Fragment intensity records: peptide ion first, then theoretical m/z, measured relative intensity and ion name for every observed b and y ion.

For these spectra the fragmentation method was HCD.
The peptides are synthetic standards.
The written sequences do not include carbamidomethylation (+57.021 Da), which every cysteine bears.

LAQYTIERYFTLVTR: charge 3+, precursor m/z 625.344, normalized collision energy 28
175.119 2 y1+
185.128 26 b2+
276.167 1 y2+
313.187 16 b3+
375.235 6 y3+
476.250 2 b4+
488.267 2 b8++
488.319 6 y4+
528.303 6 y8++
577.298 1 b5+
589.367 14 y5+
592.825 16 y9++
649.367 19 y10++
699.891 57 y11++
736.435 4 y6+
781.422 100 y12++
845.452 89 y13++
880.970 48 y14++
899.499 3 y7+

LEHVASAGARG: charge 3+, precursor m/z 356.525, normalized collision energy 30
180.603 2 y4++
216.122 2 y5++
232.140 4 y2+
240.134 2 b4++
303.178 17 y3+
319.169 1 b6++
360.199 100 y4+
380.193 49 b3+
413.220 4 y9++
431.236 41 y5+
479.261 13 b4+
518.268 35 y6+
550.298 8 b5+
589.305 21 y7+
637.330 4 b6+
688.374 15 y8+

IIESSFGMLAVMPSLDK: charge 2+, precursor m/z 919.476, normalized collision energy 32
147.113 3 y1+
227.175 31 b2+
262.140 9 y2+
356.218 10 b3+
375.224 6 y3+
443.250 3 b4+
462.256 7 y4+
559.309 100 y5+
690.349 45 y6+
789.417 16 y7+
860.455 23 y8+
865.412 3 b8+
973.539 16 y9+
1049.534 1 b10+
1104.579 6 y10+
1161.601 19 y11+
1308.669 9 y12+
1395.701 5 y13+
1482.733 6 y14+
1611.776 6 y15+